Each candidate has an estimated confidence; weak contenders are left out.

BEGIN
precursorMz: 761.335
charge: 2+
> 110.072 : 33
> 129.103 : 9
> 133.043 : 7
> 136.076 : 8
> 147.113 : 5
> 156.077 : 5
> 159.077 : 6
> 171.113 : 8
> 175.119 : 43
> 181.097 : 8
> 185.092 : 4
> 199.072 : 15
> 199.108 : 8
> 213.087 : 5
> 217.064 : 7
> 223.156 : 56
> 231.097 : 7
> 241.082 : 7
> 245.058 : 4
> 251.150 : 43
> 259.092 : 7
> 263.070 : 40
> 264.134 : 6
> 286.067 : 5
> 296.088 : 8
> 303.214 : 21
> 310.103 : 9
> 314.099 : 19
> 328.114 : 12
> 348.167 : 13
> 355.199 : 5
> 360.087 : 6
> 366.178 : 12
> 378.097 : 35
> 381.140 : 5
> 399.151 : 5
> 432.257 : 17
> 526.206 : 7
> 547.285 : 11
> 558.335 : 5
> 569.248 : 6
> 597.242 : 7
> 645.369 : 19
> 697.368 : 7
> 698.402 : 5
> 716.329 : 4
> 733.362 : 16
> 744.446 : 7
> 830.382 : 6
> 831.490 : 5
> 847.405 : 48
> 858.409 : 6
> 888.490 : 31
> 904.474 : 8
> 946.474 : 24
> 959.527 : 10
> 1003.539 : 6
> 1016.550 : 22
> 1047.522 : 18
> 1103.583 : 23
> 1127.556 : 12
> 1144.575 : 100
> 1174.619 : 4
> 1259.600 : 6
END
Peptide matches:
1. M[Oxidation]DDPTVNWDEKR	secure
Modified residues: oxidation on M1; Intensity explained: 52%; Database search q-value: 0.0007; Measured neutral mass: 1520.655 Da; Order not shown by the fragments: M1-D2
Identified fragments: {"internal PT-CO": 171.113, "y1": 175.119, "internal PT-H2O": 181.097, "internal DP-CO": 185.092, "b2-CH4SO": 199.072, "internal PT": 199.108, "internal DP": 213.087, "b2-H2O": 245.058, "b2": 263.070, "y2": 303.214, "b3-CH4SO": 314.099, "internal DDP": 328.114, "b3-H2O": 360.087, "b3": 378.097, "y3": 432.257, "y4": 547.285, "y5": 733.362, "y6-NH3": 830.382, "y6": 847.405, "y7": 946.474, "y8": 1047.522, "y9-NH3": 1127.556, "y9": 1144.575, "y10": 1259.600}

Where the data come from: Organisms in this study: Spodoptera frugiperda and Trichoplusia ni. Sample conditions: strain: Sf21; material: cells; extract: tryptic peptides, high pH reversed-phase prefractionated; method: MaxQuant Andromeda peak list, HCD FTMS. The protease used was trypsin. Processing: isotope clusters collapsed and converted to charge 1; other peaks left as measured.